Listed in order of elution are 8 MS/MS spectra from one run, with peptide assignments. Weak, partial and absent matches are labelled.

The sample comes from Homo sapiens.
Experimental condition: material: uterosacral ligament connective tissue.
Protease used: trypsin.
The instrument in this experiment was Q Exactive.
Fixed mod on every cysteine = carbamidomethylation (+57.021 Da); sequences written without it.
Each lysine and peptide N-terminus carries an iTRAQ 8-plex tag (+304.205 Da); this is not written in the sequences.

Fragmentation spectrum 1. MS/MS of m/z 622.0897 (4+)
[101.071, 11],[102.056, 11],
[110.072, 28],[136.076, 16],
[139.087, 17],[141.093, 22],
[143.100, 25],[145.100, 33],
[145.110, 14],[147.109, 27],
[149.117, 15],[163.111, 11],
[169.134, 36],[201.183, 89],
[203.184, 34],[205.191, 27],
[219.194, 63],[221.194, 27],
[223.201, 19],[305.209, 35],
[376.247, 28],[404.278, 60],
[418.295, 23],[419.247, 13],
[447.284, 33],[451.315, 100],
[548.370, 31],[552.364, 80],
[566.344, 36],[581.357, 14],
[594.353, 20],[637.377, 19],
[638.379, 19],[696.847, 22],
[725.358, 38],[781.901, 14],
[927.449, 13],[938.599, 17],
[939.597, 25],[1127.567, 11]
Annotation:
  101.071 immonium Q
  102.056 immonium E
  110.072 immonium H
  136.076 immonium Y
  305.209 cleaved tag
  404.278 b1
  451.315 y1
  552.364 y2
  638.379 b3
  696.847 b9++
  725.358 b10++
  781.901 b11++
  927.449 b5
  1127.567 b7
Call: VYACEVTHQGLSSPVTK picked at isotope +1
Chance of being right: 99%

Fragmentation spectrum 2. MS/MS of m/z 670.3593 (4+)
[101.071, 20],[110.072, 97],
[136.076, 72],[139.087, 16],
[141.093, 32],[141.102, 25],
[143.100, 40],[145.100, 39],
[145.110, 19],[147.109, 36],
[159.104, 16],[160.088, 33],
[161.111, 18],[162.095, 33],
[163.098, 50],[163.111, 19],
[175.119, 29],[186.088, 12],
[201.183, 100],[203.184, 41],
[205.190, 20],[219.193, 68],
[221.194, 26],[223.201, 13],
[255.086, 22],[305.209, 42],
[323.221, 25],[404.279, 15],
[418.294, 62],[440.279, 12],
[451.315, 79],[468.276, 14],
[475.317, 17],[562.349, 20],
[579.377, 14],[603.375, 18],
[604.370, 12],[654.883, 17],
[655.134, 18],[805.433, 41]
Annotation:
  101.071 immonium Q
  110.072 immonium H
  136.076 immonium Y
  305.209 cleaved tag
  418.294 b1
  451.315 y1
  475.317 b2
  562.349 y2-NH3
  579.377 y2
  603.375 b3
  805.433 b5
Call: LGQSDPAPLQHQMDIYQK picked at isotope +1
Chance of being right: 85%

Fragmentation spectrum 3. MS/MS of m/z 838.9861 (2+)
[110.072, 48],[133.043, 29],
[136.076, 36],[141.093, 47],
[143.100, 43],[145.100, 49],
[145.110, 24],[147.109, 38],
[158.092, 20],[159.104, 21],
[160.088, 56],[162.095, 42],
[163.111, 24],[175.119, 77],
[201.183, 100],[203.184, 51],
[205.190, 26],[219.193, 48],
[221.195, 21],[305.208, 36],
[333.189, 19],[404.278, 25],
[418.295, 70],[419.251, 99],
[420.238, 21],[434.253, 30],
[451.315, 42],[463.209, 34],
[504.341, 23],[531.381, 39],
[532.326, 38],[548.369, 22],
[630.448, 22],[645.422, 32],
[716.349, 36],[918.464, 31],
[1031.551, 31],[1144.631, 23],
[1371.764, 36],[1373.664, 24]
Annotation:
  158.092 y1-NH3
  175.119 y1
  333.189 y3
  419.251 b1
  504.341 a2
  645.422 b3
  918.464 y9
  1031.551 y10
  1144.631 y11
Call: NLLLSGAQLEASR picked at isotope +1
Chance of being right: 99%

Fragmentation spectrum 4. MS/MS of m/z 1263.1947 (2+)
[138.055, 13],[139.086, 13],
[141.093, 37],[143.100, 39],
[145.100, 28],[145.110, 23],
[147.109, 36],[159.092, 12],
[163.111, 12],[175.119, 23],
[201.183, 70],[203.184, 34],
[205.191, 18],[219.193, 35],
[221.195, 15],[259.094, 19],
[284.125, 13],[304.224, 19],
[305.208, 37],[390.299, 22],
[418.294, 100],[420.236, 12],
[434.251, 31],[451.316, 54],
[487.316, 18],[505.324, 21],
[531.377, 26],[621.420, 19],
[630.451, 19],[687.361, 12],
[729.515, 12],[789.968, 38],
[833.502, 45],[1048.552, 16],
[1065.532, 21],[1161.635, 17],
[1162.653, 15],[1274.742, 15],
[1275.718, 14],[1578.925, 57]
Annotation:
  159.092 immonium W
  284.125 internal PDA
  305.208 cleaved tag
  390.299 a1
  418.294 b1
  451.316 y1
  487.316 b2-H2O
  505.324 b2
  621.420 y3
  833.502 y5
  1065.532 b8
Call: ISVGSDSDLVIWDPDAVK picked at isotope +1
Chance of being right: 75%

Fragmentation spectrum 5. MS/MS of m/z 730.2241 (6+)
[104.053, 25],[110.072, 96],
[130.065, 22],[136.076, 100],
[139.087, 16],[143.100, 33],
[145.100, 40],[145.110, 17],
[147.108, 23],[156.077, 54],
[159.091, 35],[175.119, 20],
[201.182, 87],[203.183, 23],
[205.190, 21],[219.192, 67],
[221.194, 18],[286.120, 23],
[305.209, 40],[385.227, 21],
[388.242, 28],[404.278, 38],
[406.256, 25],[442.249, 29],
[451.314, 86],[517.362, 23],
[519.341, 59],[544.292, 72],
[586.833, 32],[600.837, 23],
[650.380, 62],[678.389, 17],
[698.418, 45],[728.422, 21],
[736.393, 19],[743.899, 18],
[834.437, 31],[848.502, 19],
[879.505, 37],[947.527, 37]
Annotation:
  104.053 immonium M
  136.076 immonium Y
  159.091 immonium W
  305.209 cleaved tag
  406.256 b1
  451.314 y1
  519.341 b2
  650.380 b3
  879.505 y5
Call: TLMFGSYLDDEKNWGLSFYADKPETTK picked at isotope +3
Chance of being right: 55%

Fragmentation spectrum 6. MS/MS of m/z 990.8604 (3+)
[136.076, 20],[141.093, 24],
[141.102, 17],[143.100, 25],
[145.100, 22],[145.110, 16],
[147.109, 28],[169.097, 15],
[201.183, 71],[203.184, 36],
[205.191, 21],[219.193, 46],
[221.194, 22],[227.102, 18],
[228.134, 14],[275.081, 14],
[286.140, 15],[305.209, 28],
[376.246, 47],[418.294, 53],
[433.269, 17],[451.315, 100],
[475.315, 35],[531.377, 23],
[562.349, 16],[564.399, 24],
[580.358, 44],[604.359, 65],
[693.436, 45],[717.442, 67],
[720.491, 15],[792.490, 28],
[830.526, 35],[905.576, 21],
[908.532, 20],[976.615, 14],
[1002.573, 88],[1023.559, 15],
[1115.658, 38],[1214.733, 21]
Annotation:
  228.134 internal VQ
  275.081 internal NC
  286.140 internal LGD
  305.209 cleaved tag
  376.246 b1
  451.315 y1
  475.315 b2
  562.349 y2-H2O
  580.358 y2
  604.359 b3
  693.436 y3
  717.442 b4
  830.526 b5
  908.532 y5
  1002.573 b7
  1023.559 y6
  1115.658 b8
  1214.733 b9
Call: AVELLGDIVQNCSLEDSQIEK picked at isotope +2
Chance of being right: 75%
Close rivals: AVELLGDIVQN(deam)CSLEDSQIEK picked at isotope +1 20%
A deamidated peptide is hard to tell from a heavier isotope of the unmodified one.

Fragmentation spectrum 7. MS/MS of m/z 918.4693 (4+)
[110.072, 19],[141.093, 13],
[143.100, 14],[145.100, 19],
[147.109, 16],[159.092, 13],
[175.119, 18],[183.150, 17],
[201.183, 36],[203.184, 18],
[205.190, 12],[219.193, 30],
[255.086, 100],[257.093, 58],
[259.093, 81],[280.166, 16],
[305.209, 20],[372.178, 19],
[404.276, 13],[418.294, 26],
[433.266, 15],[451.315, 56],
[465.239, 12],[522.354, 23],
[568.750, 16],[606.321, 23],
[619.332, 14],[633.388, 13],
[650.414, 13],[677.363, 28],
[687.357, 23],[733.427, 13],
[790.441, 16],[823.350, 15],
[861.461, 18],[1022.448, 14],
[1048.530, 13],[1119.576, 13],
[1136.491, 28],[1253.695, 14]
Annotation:
  305.209 cleaved tag
  451.315 y1
  465.239 b1
  522.354 y2
  633.388 y3-NH3
  650.414 y3
  733.427 y10++
  823.350 b4
  861.461 y12-NH3++
  1022.448 b6
  1136.491 b7
Call: CDQDAQNPLSAGLQGACLMETVELLQAK picked at isotope +2
Chance of being right: 90%

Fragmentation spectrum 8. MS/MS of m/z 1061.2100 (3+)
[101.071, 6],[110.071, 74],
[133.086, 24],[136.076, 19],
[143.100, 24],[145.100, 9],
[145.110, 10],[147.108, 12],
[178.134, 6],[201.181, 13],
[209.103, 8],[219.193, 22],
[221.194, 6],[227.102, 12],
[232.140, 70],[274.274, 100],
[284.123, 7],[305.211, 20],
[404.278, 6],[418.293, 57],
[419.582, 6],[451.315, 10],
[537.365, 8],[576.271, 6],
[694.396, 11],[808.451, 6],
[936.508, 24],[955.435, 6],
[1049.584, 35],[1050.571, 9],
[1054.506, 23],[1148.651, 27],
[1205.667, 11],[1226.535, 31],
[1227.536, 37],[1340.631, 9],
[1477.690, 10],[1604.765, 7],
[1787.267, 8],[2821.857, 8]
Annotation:
  101.071 immonium Q
  110.071 immonium H
  209.103 internal AH
  227.102 internal PE
  232.140 y2
  284.123 internal GPE
  305.211 cleaved tag
  418.293 b1
  537.365 a2
  576.271 y6
  694.396 b3
  808.451 b4
  936.508 b5
  955.435 y9
  1049.584 b6
  1054.506 y10
  1148.651 b7
  1205.667 b8
  1226.535 y12
  1227.536 y12 13C
Call: LFENQLVGPESIAHIGDVMFTGTADGR picked at isotope +3
Chance of being right: 90%